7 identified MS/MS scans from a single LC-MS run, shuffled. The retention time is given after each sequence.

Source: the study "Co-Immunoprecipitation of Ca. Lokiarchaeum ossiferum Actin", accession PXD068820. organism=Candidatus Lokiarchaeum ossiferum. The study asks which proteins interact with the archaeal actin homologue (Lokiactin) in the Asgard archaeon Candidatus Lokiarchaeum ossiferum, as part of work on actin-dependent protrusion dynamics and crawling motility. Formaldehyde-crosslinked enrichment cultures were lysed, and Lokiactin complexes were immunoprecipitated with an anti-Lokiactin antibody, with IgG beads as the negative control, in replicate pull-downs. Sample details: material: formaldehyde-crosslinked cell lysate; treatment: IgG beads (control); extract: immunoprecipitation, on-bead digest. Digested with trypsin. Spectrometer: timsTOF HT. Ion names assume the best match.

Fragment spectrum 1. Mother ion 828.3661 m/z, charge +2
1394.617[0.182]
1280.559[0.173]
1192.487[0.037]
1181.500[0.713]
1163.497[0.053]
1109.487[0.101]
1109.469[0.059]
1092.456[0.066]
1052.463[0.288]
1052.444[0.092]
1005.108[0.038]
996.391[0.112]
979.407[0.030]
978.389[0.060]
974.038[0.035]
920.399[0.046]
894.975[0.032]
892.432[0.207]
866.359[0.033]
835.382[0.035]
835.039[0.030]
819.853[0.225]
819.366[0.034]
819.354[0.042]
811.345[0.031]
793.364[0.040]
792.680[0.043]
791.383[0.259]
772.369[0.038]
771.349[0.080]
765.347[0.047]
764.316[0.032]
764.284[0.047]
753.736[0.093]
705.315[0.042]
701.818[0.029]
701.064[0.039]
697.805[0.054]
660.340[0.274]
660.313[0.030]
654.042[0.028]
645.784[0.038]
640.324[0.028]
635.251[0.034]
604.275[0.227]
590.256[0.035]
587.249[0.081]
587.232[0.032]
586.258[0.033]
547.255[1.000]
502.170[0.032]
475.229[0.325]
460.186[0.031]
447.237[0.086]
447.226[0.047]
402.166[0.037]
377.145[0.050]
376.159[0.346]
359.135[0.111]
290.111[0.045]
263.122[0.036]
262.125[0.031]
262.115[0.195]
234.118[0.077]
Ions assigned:
- 547.255: y5
- 660.340: y6 +L
- 791.383: y7 +M
- 892.432: y8 +T
- 1052.463: y9 +C(cam)
- 1181.500: y10 +E
- 1280.559: y11 +V
- 1394.617: y12 +N
- 697.805: y12 2+
- 771.349: y13 2+ +F
- 262.115: b2 +NF
- 376.159: b3 +N
- 475.229: b4 +V
- 604.275: b5 +E
- 764.316: b6 +C(cam)
- 996.391: b8 +TM
- 1109.469: b9 +L
- 1163.497: y10-H2O
- 359.135: b3-NH3
- 586.258: b5-H2O
- 587.249: b5-NH3
- 978.389: b8-H2O
- 1092.456: b9-NH3
- 447.237: a4
- 819.354: p-H2O 2+
- 819.853: p-NH3 2+
Ranked matches: {"NFNVEC(cam)TMLPDGMK": 0.99}
Recorded at 47.1 min

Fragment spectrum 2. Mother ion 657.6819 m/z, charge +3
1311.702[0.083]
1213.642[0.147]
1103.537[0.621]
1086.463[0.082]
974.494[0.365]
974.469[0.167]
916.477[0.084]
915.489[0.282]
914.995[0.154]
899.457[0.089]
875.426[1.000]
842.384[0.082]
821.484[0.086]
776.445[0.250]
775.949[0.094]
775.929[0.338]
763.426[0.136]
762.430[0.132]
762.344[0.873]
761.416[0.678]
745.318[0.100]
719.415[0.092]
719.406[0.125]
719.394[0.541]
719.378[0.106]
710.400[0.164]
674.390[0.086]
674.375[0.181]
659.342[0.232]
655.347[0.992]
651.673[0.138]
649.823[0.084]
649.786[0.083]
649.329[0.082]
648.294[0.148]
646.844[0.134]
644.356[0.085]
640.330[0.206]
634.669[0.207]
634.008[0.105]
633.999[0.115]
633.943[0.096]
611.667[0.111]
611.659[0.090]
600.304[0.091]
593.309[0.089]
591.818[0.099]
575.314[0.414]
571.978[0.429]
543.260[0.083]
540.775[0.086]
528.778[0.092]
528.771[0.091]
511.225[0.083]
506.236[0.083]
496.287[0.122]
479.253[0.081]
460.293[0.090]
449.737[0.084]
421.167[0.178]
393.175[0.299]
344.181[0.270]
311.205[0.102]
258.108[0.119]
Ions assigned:
- 460.293: y4
- 575.314: y5 +D
- 674.390: y6 +V
- 761.416: y7 +S
- 449.737: y8 2+ +H
- 528.778: y10 2+ +TG
- 655.347: y13 2+ +PGV
- 719.394: y14 2+ +K
- 775.929: y15 2+ +I
- 571.978: y16 3+ +Y
- 914.995: y17 2+ +D
- 633.999: y18 3+ +A
- 258.108: b3 +AAD
- 421.167: b4 +Y
- 915.489: b9
- 649.329: b13 2+
- 646.844: y13-NH3 2+
- 710.400: y14-H2O 2+
- 528.771: b11-NH3 2+
- 640.330: b13-H2O 2+
- 393.175: a4
- 651.673: p-H2O 3+
Ranked matches: {"AADYIKPGVTGHSVDTIAR": 0.99}
Recorded at 31.5 min

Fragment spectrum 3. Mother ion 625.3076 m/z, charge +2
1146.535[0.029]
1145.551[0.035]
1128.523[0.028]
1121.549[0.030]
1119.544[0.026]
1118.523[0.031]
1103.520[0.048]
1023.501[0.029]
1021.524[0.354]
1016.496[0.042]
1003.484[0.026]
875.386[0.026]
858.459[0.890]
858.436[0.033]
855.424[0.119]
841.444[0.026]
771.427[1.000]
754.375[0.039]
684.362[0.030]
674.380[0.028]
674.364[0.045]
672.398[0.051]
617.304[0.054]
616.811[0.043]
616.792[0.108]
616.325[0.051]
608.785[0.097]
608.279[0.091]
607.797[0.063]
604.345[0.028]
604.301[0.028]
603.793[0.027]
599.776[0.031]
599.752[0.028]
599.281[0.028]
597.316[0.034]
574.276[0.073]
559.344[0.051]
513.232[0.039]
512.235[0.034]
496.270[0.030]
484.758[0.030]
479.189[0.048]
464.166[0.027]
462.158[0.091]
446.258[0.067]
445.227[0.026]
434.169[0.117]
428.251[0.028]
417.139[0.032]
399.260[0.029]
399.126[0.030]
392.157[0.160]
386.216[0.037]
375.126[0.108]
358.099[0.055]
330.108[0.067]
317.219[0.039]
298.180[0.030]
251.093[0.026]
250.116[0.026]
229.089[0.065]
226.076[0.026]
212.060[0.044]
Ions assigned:
- 317.219: y3 +GIK
- 446.258: y4 +E
- 559.344: y5 +I
- 674.380: y6 +D
- 771.427: y7 +P
- 386.216: y7 2+
- 858.459: y8 +S
- 1021.524: y9 +Y
- 392.157: b3 +NNY
- 479.189: b4 +S
- 428.251: y4-H2O
- 375.126: b3-NH3
- 462.158: b4-NH3
- 616.792: p-NH3 2+
- 512.235: PDIEG internal
Ranked matches: {"NNYSPDIEGIK": 0.99}
Recorded at 33.7 min

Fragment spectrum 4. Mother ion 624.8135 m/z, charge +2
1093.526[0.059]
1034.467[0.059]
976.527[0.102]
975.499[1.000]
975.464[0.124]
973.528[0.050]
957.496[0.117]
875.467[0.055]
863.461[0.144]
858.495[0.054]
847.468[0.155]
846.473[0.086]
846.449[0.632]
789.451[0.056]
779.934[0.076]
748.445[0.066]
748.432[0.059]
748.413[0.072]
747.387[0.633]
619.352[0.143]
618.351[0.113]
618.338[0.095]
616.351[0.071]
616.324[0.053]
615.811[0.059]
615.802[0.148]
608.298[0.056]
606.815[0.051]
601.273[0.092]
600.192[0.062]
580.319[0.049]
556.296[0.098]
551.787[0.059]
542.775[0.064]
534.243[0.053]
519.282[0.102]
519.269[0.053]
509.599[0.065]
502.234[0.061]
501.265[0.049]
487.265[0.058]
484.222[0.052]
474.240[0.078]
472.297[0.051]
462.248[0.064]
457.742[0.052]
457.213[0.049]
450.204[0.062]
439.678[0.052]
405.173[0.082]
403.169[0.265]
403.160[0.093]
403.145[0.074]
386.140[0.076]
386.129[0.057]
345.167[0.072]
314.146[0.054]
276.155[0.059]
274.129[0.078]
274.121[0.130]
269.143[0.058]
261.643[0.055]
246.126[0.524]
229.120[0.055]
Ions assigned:
- 462.248: y4
- 519.282: y5 +G
- 618.351: y6 +V
- 747.387: y7 +E
- 846.449: y8 +V
- 975.499: y9 +E
- 274.121: b2 +C(cam)I
- 403.169: b3 +E
- 502.234: b4 +V
- 501.265: y5-H2O
- 957.496: y9-H2O
- 484.222: b4-H2O
- 246.126: a2
- 474.240: a4
- 615.802: p-H2O 2+
- 229.120: EV internal
Ranked matches: {"C(cam)IEVEVGDTVK": 0.99}
Recorded at 34.1 min

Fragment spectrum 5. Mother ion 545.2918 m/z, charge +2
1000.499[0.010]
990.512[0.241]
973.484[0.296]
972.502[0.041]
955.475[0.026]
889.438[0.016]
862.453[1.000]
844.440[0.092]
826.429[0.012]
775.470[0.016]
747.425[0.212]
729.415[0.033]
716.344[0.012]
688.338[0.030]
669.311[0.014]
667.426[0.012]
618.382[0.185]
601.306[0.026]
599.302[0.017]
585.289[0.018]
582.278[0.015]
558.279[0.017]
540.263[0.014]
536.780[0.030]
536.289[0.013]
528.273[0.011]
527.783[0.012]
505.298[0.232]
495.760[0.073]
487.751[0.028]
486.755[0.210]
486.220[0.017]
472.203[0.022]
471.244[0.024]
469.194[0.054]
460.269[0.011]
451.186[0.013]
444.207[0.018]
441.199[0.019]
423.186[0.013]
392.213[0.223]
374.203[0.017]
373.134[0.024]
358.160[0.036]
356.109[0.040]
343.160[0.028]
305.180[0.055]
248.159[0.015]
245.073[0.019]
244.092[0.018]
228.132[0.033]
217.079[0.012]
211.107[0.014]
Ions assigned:
- 248.159: y2 +TK
- 305.180: y3 +G
- 392.213: y4 +S
- 505.298: y5 +L
- 618.382: y6 +L
- 747.425: y7 +E
- 862.453: y8 +D
- 990.512: y9 +Q
- 495.760: y9 2+
- 228.132: b2 +VQ
- 343.160: b3 +D
- 472.203: b4 +E
- 585.289: b5 +L
- 374.203: y4-H2O
- 729.415: y7-H2O
- 844.440: y8-H2O
- 972.502: y9-H2O
- 973.484: y9-NH3
- 486.755: y9-H2O 2+
- 211.107: b2-NH3
- 444.207: a4
- 536.289: p-H2O 2+
- 536.780: p-NH3 2+
- 244.092: QD internal
- 358.160: DEL internal
- 373.134: QDE internal
- 471.244: DELL internal
- 486.220: QDEL internal
Ranked matches: {"VQDELLSGTK": 0.99}
Recorded at 28.6 min

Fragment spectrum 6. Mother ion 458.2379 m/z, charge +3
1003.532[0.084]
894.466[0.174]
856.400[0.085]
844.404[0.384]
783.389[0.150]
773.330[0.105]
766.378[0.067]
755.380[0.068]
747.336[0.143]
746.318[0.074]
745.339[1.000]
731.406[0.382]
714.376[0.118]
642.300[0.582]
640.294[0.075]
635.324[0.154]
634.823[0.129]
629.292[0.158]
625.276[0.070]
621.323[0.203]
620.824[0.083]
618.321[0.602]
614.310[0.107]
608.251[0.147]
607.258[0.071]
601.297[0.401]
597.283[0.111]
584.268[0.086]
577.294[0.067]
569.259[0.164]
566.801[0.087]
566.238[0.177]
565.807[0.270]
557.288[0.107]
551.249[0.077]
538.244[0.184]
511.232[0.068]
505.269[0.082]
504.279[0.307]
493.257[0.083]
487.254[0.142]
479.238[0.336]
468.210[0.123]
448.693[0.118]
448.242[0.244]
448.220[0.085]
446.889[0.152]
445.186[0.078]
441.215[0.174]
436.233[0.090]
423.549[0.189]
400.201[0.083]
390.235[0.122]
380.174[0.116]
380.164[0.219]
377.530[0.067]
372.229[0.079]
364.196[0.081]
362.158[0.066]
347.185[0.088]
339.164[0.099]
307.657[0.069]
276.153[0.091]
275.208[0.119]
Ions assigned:
- 275.208: y2 +KK
- 390.235: y3 +D
- 504.279: y4 +N
- 618.321: y5 +N
- 731.406: y6 +L
- 894.466: y7 +Y
- 565.807: y9 2+ +HV
- 380.164: b3 +NQH
- 479.238: b4 +V
- 642.300: b5 +Y
- 755.380: b6 +L
- 372.229: y3-H2O
- 487.254: y4-NH3
- 601.297: y5-NH3
- 714.376: y6-NH3
- 557.288: y9-NH3 2+
- 620.824: y10-H2O 2+
- 621.323: y10-NH3 2+
- 362.158: b3-H2O
- 625.276: b5-NH3
- 400.201: HVY internal
Ranked matches: {"NQHVYLNNDKK": 0.99}
Recorded at 13.2 min

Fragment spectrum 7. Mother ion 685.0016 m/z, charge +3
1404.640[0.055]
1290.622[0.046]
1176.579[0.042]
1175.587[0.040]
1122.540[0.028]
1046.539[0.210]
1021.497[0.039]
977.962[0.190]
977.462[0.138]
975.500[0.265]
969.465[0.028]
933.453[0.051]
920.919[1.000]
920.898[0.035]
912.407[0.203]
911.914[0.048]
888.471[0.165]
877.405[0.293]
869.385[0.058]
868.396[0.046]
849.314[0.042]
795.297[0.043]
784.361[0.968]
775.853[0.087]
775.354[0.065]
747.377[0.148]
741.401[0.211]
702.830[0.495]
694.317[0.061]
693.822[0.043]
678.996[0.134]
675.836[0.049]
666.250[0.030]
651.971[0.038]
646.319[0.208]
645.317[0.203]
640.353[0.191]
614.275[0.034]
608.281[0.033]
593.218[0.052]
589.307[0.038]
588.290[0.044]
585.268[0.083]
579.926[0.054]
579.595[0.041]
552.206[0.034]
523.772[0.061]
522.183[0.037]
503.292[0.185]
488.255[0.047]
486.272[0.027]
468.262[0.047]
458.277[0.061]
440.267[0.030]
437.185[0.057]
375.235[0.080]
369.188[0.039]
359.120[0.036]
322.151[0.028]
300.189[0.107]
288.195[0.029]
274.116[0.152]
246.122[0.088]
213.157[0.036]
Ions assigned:
- 375.235: y3 +SIR
- 503.292: y4 +Q
- 640.353: y5 +H
- 741.401: y6 +T
- 888.471: y7 +F
- 975.500: y8 +S
- 488.255: y8 2+
- 1046.539: y9 +A
- 523.772: y9 2+
- 1175.587: y10 +E
- 588.290: y10 2+
- 645.317: y11 2+ +N
- 1404.640: y12 +D
- 702.830: y12 2+
- 784.361: y13 2+ +Y
- 877.405: y14 2+ +W
- 585.268: y14 3+
- 920.919: y15 2+ +S
- 977.462: y16 2+ +L
- 651.971: y16 3+
- 213.157: b2 +VL
- 300.189: b3 +S
- 486.272: b4 +W
- 775.853: b13 2+
- 693.822: y12-H2O 2+
- 694.317: y12-NH3 2+
- 775.354: y13-H2O 2+
- 868.396: y14-H2O 2+
- 911.914: y15-H2O 2+
- 912.407: y15-NH3 2+
- 468.262: b4-H2O
- 458.277: a4
- 678.996: p-H2O 3+
- 246.122: SW-CO internal
- 274.116: SW internal
- 359.120: DNE internal
- 437.185: SWY internal
- 522.183: YDNE internal
- 552.206: SWYD internal
- 977.962: y16 2+ M+1
Ranked matches: {"VLSWYDNEASFTHQSIR": 0.99}
Recorded at 44.7 min